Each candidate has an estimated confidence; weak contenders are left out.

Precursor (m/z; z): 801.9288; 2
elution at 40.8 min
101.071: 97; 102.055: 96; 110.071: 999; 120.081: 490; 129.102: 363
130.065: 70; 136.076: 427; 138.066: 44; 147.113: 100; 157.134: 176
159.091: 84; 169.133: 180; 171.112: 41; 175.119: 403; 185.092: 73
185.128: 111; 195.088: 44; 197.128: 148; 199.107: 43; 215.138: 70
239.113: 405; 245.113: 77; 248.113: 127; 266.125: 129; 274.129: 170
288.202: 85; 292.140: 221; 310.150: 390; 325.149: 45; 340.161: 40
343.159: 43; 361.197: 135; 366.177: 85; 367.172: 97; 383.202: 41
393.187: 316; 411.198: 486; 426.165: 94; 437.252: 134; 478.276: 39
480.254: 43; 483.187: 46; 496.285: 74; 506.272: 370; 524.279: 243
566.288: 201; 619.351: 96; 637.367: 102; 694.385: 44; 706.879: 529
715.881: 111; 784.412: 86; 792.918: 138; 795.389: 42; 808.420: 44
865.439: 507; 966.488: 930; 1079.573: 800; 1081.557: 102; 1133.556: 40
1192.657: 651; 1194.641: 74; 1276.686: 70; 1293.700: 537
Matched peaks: 175.119 = y1 +R, 437.252 = y3 +YV, 566.288 = y4 +E, 808.420 = y6 +LE, 865.439 = y7 +G, 966.488 = y8 +T, 1079.573 = y9 +I, 1192.657 = y10 +L, 1293.700 = y11 +T, 715.881 = y12++ +H, 310.150 = b3 +ATH, 411.198 = b4 +T, 524.279 = b5 +L, 637.367 = b6 +I, 1276.686 = y11-NH3, 706.879 = y12-H2O++, 292.140 = b3-H2O, 393.187 = b4-H2O, 506.272 = b5-H2O, 619.351 = b6-H2O, 383.202 = a4, 496.285 = a5, 792.918 = p-H2O++, 171.112 = int GL, 197.128 = int TL-H2O, 215.138 = int TL, 239.113 = int TH, 340.161 = int THT, 102.055 = Imm-E, 110.071 = Imm-H, 136.076 = Imm-Y
Match: ATHTLITGLEEYVR
Assignment confidence: 99%
Mods: none; Chemical formula: C71H115N19O23; Monoisotopic mass: 1601.8413 Da; Precursor mass error: +1.1 ppm; Bond coverage: 10 of 13; Protein: Large proline-rich protein BAG6 (BAG6, P46379); Residues: 807-820; Measured neutral mass: 1601.843 Da

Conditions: Taxon: Homo sapiens. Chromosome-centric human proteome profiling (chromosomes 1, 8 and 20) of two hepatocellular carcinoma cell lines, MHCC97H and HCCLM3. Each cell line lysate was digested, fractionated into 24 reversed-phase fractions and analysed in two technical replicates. Experimental condition: run type: fraction series; strain: MHCC97H; material: cells; health: hepatocellular carcinoma; method: Q Exactive, data-dependent LC-MS/MS. Precursor fragmentation: HCD.